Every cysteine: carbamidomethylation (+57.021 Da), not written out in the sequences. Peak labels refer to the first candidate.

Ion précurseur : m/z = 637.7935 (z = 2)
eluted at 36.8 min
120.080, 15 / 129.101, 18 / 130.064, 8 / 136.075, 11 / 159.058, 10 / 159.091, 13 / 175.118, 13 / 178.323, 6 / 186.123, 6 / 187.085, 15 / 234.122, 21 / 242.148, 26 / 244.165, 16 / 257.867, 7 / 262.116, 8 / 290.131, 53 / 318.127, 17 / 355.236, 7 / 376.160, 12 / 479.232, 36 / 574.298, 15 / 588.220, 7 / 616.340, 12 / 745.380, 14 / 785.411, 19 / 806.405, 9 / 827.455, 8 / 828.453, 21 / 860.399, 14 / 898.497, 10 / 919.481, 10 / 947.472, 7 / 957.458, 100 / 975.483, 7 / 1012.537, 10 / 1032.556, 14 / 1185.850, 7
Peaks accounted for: {"175.12": "y1", "616.34": "y5", "745.38": "y6", "860.40": "y7", "957.46": "y8", "479.23": "y8++", "318.13": "b2", "290.13": "a2", "159.09": "imm W"}
Top hit: MWPDENVVER, probability 99%
Mods: none | Molecular formula: C55H83N15O18S | Calculated mass: 1273.5761 Da | Precursor error: -2.9 ppm | Cleavages seen: 5 of 9 | Order not fixed by the main ion series: M1-W2, N6-E9

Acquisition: This one is from Caenorhabditis elegans. Experimental condition: material: embryos; treatment: heat stress (26 °C); extract: GFP-Trap immunoprecipitation. Cleaved with trypsin. The fragmentation method was HCD, and the measurements were made on Orbitrap Exploris 480.